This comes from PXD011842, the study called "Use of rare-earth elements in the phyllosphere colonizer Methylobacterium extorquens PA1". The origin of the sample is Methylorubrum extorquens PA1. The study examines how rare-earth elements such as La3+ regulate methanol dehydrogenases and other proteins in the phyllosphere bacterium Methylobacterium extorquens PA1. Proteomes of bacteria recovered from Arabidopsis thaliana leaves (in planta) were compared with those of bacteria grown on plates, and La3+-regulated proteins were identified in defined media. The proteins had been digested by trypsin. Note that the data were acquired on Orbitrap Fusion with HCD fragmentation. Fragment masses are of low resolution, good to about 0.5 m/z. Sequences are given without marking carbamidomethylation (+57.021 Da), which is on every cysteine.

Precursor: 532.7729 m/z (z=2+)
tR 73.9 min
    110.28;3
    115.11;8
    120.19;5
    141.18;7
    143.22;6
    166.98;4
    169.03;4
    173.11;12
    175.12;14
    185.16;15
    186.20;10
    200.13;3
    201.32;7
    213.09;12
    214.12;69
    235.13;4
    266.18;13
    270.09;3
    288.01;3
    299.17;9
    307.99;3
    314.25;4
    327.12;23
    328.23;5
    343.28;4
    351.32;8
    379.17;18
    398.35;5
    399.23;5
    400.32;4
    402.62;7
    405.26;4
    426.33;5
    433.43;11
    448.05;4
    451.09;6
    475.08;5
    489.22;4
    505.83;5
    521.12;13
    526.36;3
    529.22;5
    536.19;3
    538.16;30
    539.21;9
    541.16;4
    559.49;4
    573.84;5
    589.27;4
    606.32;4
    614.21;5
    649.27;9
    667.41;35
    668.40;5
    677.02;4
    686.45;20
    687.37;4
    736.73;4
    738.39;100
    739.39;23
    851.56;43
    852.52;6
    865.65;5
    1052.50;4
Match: (carb)-AVIAESFER [probable]
Elemental formula: C46H73N13O16
Theoretical neutral mass: 1063.5298 Da
Precursor error: +1.3 ppm
Cleavages seen: 7 of 8
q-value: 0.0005
Stretches of unproven order: F7-E8
Interpreted peaks: 115.11 = b1; 120.19 = Imm-F; 175.12 = y1; 214.12 = b2; 299.17 = a3; 327.12 = b3; 398.35 = b4; 426.33 = y7²⁺; 451.09 = y3; 521.12 = y4-NH3; 538.16 = y4; 539.21 = y4+i; 614.21 = b6; 649.27 = y5-H2O; 667.41 = y5; 668.40 = y5+i; 738.39 = y6; 739.39 = y6+i; 851.56 = y7; 852.52 = y7+i